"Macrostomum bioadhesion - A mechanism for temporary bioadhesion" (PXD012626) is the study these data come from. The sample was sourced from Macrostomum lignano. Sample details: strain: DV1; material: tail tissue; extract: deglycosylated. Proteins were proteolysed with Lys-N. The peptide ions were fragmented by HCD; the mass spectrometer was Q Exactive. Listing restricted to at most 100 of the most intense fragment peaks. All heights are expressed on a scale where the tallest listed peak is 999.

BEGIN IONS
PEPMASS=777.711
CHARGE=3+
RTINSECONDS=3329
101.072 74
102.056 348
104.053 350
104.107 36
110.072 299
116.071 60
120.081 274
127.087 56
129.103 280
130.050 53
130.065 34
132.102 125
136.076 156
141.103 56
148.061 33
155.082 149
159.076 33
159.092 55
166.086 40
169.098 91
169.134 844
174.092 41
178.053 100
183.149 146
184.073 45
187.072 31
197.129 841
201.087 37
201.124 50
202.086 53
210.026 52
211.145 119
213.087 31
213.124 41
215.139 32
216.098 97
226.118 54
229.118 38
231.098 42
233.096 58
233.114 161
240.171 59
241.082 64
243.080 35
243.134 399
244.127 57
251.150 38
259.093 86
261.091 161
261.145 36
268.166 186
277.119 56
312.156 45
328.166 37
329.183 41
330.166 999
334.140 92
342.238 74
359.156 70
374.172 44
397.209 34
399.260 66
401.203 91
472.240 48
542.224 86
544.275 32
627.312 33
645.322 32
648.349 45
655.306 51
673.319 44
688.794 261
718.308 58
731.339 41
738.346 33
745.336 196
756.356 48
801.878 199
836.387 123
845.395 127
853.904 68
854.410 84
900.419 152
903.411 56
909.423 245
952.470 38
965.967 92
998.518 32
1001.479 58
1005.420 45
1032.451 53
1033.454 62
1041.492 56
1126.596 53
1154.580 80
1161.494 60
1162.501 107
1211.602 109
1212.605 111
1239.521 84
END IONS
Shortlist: {"KDDIMDSEAYAHLLSQIAPVD": "firm, 99%"}
Formula: C101H159N25O36S; Calculated monoisotopic mass: 2330.1100 Da; Matched intensity: 41%; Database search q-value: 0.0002; Stretches of unproven order: K1-D2, M5-D6, S7-A9, Y10-A11, V20-D21
Annotated peaks:
  330.166 y3
  104.053 Imm-M
  102.056 Imm-E
  110.072 Imm-H
  688.794 b12++
  909.423 b16++
  801.878 b14++
  745.336 b13++
  268.166 int. APV
  233.114 y2
  136.076 Imm-Y
  900.419 b16-H2O++
  845.395 b15++
  836.387 b15-H2O++
  965.967 b17++
  401.203 y4
  1239.521 b11
  101.072 Imm-Q
  359.156 b3
  718.308 b6
  1001.479 b18++
  244.127 b2
  1041.492 b19-NH3++
  226.118 b2-H2O
  472.240 b4
  312.156 y3-H2O
  1005.420 b9
  329.183 int. LSQ